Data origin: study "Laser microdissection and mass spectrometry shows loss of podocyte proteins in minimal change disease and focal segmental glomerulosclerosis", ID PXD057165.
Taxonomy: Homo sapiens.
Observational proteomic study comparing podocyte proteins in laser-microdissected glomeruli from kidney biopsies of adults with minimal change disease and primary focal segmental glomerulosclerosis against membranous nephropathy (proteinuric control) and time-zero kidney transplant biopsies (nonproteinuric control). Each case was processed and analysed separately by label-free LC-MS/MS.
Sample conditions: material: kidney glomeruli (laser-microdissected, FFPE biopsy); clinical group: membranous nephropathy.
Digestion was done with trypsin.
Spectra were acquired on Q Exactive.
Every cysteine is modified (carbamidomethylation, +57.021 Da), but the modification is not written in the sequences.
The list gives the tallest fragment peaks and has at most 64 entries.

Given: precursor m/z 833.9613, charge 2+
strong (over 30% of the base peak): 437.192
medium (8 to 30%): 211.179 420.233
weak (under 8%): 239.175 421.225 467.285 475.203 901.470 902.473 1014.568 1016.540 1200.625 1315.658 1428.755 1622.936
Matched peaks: 901.470 is y8, 1200.625 is y10 +WI, 1315.658 is y11 +D, 1428.755 is y12 +I, 239.175 is b2 +[+26.0157]-VL, 467.285 is b4 +ID, 211.179 is a2
Sequence: [+26.0157]-VLIDWINDVLVGER (very low)
Precursor neutral mass: 1665.908 Da